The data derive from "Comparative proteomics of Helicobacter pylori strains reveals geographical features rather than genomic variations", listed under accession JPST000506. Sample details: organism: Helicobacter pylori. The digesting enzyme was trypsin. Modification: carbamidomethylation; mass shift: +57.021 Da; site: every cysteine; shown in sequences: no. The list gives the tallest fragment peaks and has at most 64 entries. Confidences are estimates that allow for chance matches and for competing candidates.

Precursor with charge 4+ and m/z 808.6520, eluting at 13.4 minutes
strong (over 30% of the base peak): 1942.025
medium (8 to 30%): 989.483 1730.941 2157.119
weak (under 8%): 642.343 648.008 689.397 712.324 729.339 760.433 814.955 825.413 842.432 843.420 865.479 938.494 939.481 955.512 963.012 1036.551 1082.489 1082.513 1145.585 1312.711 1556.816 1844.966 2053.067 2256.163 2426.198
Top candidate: DM[+15.9949]HIVVGENAFLDFAPFPLIPFENAHFK
Chance of being right: 60%
Neutral mass: 3230.579 Da
Fragment ions: 989.483: y8, 729.339: b13²⁺, 1082.489: b10, 1312.711: y11, 1556.816: y13